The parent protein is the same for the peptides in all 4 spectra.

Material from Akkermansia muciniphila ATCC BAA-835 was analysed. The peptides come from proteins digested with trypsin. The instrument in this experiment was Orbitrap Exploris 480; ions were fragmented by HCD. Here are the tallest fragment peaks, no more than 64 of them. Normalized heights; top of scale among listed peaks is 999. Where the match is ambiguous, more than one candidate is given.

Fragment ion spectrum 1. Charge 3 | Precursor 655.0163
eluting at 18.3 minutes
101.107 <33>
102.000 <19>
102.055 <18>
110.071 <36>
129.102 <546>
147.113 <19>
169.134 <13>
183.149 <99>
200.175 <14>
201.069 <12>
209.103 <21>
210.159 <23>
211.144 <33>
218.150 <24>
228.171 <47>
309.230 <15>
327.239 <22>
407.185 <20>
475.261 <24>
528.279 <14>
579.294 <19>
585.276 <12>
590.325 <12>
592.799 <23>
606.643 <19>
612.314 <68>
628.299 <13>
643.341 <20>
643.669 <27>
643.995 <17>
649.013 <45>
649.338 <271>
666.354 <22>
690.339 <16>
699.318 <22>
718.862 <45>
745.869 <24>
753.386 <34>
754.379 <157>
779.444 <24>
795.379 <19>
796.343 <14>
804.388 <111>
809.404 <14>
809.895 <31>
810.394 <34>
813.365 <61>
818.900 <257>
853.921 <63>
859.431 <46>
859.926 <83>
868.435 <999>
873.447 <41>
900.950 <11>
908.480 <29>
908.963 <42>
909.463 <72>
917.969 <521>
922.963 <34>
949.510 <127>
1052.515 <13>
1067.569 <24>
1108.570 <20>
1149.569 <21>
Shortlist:
* KVVEAGRDAEELYREAK	firm
Marked peaks:
* 868.44 = y15^2
* 129.10 = y1-H2O
* 917.97 = y16^2
* 649.34 = b12^2
* 818.90 = y14^2
* 754.38 = y13^2
* 859.93 = y15-NH3^2
* 909.46 = b16^2+i
* 612.31 = y16^3
* 228.17 = b2
* 859.43 = y15-H2O^2
* 649.01 = p-H2O^3
* 718.86 = y12^2
* 908.96 = b16^2
* 873.45 = b15^2
* 810.39 = y14-NH3^2
* 101.11 = a1
* 211.14 = b2-NH3
* 809.90 = y14-H2O^2
* 908.48 = y7
* 779.44 = y6
* 218.15 = y2
* 745.87 = y13-NH3^2
* 210.16 = b2-H2O
* 592.80 = b11^2
* 327.24 = b3
* 666.35 = y5
* 1108.57 = y9
* 147.11 = y1
* 579.29 = y15^3
* 102.06 = immonium E
* 309.23 = b3-H2O
* 528.28 = b10^2
* 200.18 = a2
Looks chimeric with: AHGATFNNPCPVYDAKTR (3+), giving b2 209.10, b6 585.28, y5 590.33, b7 699.32, y6 753.39, b8 813.37, y8 949.51, y9 1052.52, y10 1149.57

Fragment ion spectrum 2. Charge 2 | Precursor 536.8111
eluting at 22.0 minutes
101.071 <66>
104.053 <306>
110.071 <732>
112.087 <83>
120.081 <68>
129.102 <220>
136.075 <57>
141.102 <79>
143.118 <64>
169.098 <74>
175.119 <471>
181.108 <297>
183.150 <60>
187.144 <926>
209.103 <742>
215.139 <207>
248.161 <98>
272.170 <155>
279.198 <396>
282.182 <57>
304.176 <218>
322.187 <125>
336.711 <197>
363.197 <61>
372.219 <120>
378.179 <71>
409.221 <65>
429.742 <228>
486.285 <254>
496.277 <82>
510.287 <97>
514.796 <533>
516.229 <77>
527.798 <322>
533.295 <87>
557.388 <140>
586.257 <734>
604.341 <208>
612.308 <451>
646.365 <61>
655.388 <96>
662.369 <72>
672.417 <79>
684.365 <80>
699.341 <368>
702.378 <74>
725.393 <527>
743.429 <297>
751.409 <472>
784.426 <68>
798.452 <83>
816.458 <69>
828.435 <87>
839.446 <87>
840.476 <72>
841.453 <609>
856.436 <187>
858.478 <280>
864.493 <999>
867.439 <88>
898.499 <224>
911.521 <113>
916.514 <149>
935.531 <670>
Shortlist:
* TLGEDILRR	firm
Marked peaks:
* 187.14 = a2
* 841.45 = y7-NH3
* 175.12 = y1
* 279.20 = y4^2
* 527.80 = p-H2O^2
* 858.48 = y7
* 486.29 = y8^2
* 429.74 = y7^2
* 898.50 = b8
* 215.14 = b2
* 336.71 = y5^2
* 557.39 = y4
* 655.39 = y5-NH3
* 112.09 = immonium R-NH3
* 672.42 = y5
* 516.23 = b5
* 840.48 = y7-H2O
* 784.43 = y6-NH3
Looks chimeric with: RANEDIPAPLAVDTK (3+), giving y2 248.16, y5 533.30, b5 586.26, b6 699.34, y7 743.43, y9 911.52

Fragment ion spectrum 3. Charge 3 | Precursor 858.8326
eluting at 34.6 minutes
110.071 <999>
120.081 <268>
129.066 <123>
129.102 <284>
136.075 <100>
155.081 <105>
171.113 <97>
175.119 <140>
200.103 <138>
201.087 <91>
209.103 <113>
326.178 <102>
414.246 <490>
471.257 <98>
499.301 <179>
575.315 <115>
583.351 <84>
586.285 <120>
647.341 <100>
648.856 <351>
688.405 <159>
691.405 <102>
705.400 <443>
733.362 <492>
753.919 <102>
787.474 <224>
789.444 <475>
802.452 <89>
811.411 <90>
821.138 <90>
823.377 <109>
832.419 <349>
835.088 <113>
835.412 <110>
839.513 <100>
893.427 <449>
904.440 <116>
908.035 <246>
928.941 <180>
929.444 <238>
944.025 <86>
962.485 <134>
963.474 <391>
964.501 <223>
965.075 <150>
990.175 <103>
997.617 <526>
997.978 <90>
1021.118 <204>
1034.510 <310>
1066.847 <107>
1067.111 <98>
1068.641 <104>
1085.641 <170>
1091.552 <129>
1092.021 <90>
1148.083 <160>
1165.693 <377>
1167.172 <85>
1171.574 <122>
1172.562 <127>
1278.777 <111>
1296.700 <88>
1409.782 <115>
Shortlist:
* LGAYELLHRKDLPAPIVISEAIR	firm
Marked peaks:
* 110.07 = immonium H
* 789.44 = b14^2
* 705.40 = b12^2
* 1165.69 = y11
* 648.86 = b11^2
* 908.04 = y16^2
* 787.47 = y7
* 1021.12 = y18^2
* 499.30 = y9^2
* 1085.64 = y19^2
* 688.41 = y6
* 175.12 = y1
* 129.07 = GA internal
* 575.32 = y5
* 1409.78 = b12
* 1278.78 = y12
* 1068.64 = y10
* 753.92 = b13^2
* 136.08 = immonium Y
* 647.34 = b6
* 471.26 = y4-NH3
* 171.11 = b2
* 201.09 = EA internal
* 821.14 = y22^3
* 1296.70 = b11
* 1167.17 = y20^2
* 583.35 = y11^2

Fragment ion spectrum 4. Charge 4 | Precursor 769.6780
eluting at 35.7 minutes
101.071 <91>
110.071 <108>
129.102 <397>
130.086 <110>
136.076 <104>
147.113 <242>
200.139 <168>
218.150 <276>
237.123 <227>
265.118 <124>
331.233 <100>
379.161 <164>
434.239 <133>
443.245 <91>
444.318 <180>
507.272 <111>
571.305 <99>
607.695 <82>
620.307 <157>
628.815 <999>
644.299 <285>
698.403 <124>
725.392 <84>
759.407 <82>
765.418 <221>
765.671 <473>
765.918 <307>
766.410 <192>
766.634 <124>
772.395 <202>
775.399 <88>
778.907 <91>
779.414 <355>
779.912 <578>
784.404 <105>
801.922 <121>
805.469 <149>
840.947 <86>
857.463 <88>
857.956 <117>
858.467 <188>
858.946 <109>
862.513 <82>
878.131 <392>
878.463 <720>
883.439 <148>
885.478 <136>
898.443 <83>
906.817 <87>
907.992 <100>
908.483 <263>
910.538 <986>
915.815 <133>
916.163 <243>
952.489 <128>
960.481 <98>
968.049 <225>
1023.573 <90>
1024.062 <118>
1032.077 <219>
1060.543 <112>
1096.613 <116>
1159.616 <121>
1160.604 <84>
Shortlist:
* ARETADKLQQDPLTLPVRDQLQDLLAK	firm
Marked peaks:
* 628.82 = b11^2
* 910.54 = y16^2
* 878.46 = b23^3+i
* 765.67 = p-NH3^4+i
* 129.10 = y1-H2O
* 878.13 = b23^3
* 765.92 = p-NH3^4+2i
* 644.30 = b6
* 218.15 = y2
* 147.11 = y1
* 968.05 = y17^2
* 765.42 = p-NH3^4
* 1032.08 = y18^2
* 772.40 = b7
* 444.32 = y4
* 200.14 = y2-H2O
* 620.31 = b11-NH3^2
* 805.47 = y14^2
* 885.48 = b8
* 915.82 = b24^3
* 434.24 = b8-H2O^2
* 698.40 = y12^2
* 507.27 = b9^2
* 130.09 = y1-NH3
* 784.40 = b14^2
* 331.23 = y3
* 571.31 = b10^2
* 443.25 = b8^2
* 101.07 = immonium Q
* 1023.57 = y18-NH3^2
* 775.40 = b14-H2O^2
* 840.95 = b15^2
* 759.41 = b20^3

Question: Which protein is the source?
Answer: Transcription antitermination protein NusB (nusB, B2UNF0).

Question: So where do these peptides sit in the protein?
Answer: ARETADKLQQDPLTLPVRDQLQDLLAK (68-94), KVVEAGRDAEELYREAK (189-205), TLGEDILRR (206-214), LGAYELLHRKDLPAPIVISEAIR (244-266).

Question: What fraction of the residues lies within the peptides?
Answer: 76 of 294 residues (26%).